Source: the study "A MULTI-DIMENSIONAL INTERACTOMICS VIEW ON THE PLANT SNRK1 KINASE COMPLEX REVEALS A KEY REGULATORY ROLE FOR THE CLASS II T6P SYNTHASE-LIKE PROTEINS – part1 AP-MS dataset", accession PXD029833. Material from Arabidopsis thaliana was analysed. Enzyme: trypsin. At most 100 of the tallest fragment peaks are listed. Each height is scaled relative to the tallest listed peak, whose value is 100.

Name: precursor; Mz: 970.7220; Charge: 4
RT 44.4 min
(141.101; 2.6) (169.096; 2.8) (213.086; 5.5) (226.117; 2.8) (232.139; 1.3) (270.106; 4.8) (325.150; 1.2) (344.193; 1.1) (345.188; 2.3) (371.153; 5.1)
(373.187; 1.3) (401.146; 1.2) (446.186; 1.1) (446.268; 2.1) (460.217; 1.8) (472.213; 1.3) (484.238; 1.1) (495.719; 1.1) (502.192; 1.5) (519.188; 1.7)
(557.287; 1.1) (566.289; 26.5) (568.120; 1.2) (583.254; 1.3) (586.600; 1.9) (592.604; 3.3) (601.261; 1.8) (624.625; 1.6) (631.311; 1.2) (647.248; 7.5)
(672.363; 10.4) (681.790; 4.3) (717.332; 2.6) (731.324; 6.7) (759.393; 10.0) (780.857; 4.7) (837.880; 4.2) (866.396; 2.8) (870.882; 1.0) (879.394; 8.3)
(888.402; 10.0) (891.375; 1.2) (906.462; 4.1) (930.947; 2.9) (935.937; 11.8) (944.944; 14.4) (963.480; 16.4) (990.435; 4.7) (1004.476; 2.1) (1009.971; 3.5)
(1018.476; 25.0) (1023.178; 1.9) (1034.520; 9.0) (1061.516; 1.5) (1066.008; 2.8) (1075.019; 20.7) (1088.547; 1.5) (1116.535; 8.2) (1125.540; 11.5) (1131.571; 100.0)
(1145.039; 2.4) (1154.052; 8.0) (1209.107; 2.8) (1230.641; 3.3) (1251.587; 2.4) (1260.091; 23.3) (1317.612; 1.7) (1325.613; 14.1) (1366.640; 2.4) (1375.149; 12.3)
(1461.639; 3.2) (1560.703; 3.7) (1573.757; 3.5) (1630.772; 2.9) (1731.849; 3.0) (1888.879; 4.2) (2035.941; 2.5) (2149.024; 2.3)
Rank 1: HDEHQPFVSGNGGVVNTIFITGPDMVPAGFSPETLGR
Reliability: 99%
Elemental formula: C172H259N47O54S
Theoretical neutral mass: 3878.8686 Da
Mass error: -2.5 ppm
Intensity explained: 92%
Observed mass: 3878.859 Da
Peaks accounted for: 141.101 is PA-CO internal | 169.096 is PA internal | 213.086 is PD internal | 226.117 is QP internal | 232.139 is y2 | 270.106 is GPD internal | 344.193 is PFV internal | 371.153 is TGPD internal | 373.187 is QPF internal | 401.146 is GPDM internal | 446.186 is b7(2+) | 446.268 is y4 | 460.217 is PAGFS internal | 495.719 is b8(2+) | 519.188 is b4 | 557.287 is y11-H2O(2+) | 566.289 is y11(2+) | 592.604 is b17(3+) | 647.248 is b5 | 672.363 is y6 | 681.790 is b13(2+) | 731.324 is b14(2+) | 759.393 is y7 | 780.857 is b15(2+) | 837.880 is b16(2+) | 879.394 is b17-H2O(2+) | 888.402 is b17(2+) | 891.375 is b7 | 906.462 is y8 | 935.937 is b18-H2O(2+) | 944.944 is b18(2+) | 963.480 is y9 | 990.435 is b8 | 1009.971 is b19-NH3(2+) | 1018.476 is b19(2+) | 1034.520 is y10 | 1066.008 is b20-H2O(2+) | 1075.019 is b20(2+) | 1116.535 is b21-H2O(2+) | 1125.540 is b21(2+) | 1131.571 is y11 | 1145.039 is b22-H2O(2+) | 1154.052 is b22(2+) | 1230.641 is y12 | 1251.587 is b24-NH3(2+) | 1260.091 is b24(2+) | 1325.613 is b25(2+) | 1366.640 is b26-NH3(2+) | 1375.149 is b26(2+) | 1461.639 is b14 | 1560.703 is b15 | 1573.757 is y15 | 1630.772 is y16 | 1888.879 is b18 | 2035.941 is b19 | 2149.024 is b20